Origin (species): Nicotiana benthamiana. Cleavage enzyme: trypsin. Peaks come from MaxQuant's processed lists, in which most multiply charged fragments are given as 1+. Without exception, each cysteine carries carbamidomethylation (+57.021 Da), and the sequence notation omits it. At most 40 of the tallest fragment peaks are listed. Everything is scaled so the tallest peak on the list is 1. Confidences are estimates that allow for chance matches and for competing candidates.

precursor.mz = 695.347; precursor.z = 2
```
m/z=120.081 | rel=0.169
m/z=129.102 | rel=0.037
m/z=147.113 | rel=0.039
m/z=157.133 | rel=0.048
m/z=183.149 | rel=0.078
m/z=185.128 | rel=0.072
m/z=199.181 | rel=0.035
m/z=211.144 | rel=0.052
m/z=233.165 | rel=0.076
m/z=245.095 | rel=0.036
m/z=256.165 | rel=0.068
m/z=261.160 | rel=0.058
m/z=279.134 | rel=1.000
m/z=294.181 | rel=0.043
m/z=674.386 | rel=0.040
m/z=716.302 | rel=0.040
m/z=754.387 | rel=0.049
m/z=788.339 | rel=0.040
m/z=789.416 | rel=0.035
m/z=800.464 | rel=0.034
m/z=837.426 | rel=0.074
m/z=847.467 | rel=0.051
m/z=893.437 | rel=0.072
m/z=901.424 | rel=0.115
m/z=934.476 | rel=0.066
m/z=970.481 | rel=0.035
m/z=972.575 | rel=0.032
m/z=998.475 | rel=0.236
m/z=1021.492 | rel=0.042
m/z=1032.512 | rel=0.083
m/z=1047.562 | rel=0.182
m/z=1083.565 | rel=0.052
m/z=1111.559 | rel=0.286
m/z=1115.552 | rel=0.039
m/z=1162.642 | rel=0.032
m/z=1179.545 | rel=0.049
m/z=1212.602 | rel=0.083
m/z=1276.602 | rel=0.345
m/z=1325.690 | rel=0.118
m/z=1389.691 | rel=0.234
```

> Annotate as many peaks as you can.
y2 = 279.134, y6 = 674.386, y7 = 789.416, y9 = 1032.512, y10 = 1179.545, y11 = 1276.602, b2 = 211.144, b6 = 716.302, b8 = 901.424, b9 = 998.475, b10 = 1111.559, y10-CH4SO = 1115.552, y11-CH4SO = 1212.602, b3-CH4SO = 294.181, b8-CH4SO = 837.426, b9-CH4SO = 934.476, b10-CH4SO = 1047.562, a2 = 183.149, a9 = 970.481, a10 = 1083.565, precursor = 1389.691, internal-PM(ox) = 245.095

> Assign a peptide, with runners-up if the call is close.
  LPM(ox)GWDGKPIPY, probability 98%

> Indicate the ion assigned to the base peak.
The ion y2 accounts for m/z 279.134: the last 2 residues (PY), charge 1+.

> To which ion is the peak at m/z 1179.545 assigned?
The signal at m/z 1179.545 is annotated y10: the last 10 residues (MGWDGKPIPY), charge 1+.